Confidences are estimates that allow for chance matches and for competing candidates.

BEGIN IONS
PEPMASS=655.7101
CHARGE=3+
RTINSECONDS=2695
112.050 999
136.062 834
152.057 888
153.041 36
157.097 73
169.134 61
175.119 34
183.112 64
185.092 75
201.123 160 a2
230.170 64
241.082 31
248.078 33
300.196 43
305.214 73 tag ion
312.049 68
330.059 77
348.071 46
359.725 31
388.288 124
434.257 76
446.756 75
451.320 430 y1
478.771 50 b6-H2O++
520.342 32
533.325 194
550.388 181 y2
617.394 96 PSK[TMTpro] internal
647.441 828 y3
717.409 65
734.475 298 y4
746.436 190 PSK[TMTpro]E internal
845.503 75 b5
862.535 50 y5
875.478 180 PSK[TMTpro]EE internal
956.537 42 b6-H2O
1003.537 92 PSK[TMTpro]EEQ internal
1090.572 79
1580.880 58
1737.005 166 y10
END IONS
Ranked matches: {"EVPSK[TMTpro]EEQSPVK[TMTpro]": 0.99}
Molecular formula: C74[13C]14H147N17[15N]4O28 | Calculated monoisotopic mass: 1964.1076 Da | Bonds covered: 7 of 11 | Source protein: Microtubule-associated protein 1B (Map1b, P15205) | Residues: 606-617 | Residues whose order the peaks leave open: E1-V2, P3-K5

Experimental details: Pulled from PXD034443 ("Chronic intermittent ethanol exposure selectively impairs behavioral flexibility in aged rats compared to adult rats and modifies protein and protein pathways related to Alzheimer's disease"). Organism: Rattus norvegicus. Proteins were subjected to digestion with trypsin. Mass spectrometer used: Q Exactive HF.